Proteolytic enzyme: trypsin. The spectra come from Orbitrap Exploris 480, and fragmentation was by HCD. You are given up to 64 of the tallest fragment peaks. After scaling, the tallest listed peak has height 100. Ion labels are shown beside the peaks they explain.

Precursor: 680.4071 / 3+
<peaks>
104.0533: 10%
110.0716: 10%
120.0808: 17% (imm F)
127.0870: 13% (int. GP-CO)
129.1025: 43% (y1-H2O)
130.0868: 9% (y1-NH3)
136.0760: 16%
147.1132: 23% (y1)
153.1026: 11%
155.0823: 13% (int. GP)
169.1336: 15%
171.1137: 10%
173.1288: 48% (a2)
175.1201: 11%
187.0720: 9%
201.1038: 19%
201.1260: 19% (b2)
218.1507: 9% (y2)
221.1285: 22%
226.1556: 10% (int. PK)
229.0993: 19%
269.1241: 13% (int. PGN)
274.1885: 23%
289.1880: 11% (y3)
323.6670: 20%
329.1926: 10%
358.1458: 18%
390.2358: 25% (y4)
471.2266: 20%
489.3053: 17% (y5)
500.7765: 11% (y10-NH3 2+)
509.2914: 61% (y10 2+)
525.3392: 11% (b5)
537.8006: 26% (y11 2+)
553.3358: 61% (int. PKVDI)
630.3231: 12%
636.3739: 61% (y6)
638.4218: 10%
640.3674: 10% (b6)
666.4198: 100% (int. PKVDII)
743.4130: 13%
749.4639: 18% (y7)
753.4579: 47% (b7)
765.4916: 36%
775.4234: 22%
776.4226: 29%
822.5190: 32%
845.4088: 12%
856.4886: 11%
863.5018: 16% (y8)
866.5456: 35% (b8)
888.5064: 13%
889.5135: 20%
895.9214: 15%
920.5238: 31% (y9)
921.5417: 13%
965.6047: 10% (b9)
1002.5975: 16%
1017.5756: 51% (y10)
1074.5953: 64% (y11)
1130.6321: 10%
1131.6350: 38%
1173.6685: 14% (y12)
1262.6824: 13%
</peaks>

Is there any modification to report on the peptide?
No, nothing to report.

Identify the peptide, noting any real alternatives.
SIPKVDIIVGPGNIFVTAAK
Confidence in the match: firm
Not ruled out: nothing close

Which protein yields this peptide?
Histidinol dehydrogenase (hisD, P60862, Methanococcus maripaludis), residues 199 to 218.